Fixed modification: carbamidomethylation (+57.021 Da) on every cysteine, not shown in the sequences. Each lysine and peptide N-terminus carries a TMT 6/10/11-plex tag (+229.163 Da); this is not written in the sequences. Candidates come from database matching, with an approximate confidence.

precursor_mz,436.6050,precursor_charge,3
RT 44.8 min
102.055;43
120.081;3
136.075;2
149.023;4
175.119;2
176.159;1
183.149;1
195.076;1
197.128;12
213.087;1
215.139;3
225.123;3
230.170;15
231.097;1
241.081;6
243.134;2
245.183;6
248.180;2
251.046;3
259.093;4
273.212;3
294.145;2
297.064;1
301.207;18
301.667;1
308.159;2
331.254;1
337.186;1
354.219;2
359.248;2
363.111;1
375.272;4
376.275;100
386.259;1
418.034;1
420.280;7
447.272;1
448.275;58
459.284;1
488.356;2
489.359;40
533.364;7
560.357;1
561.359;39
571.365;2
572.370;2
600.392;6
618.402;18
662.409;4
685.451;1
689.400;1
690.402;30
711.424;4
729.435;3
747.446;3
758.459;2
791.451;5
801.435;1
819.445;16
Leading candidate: AFLEELK
Certainty: 99%
Other candidates: nothing close
Error: +2.2 ppm
Cleavages seen: 6 of 6
Observed mass: 1306.793 Da
Residues the ladder does not order: none
Fragment matches: y1 = 376.275 | y2 = 489.359 | y2++ = 245.183 | y3 = 618.402 | y4 = 747.446 | b1 = 301.207 | b2 = 448.275 | b3 = 561.359 | b4 = 690.402 | b5 = 819.445 | y1-NH3 = 359.248 | y3-H2O = 600.392 | y4-H2O = 729.435 | b5-H2O = 801.435 | a1 = 273.212 | a2 = 420.280 | a3 = 533.364 | a4 = 662.409 | a5 = 791.451 | internal LE-CO = 215.139 | internal LE-H2O = 225.123 | internal EE-CO = 231.097 | internal EE-H2O = 241.081 | internal LE = 243.134 | internal EE = 259.093 | imm(E) = 102.055 | imm(F) = 120.081 | whole tag = 230.170

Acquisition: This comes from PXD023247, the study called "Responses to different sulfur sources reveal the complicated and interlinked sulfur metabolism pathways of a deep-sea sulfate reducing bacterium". Organism: Oceanidesulfovibrio marinus. The sample: run type: fraction series; strain: CS1; material: cells. The protein sample was treated with trypsin for digestion. The measurements used Q Exactive Plus as the mass spectrometer and HCD for fragmentation.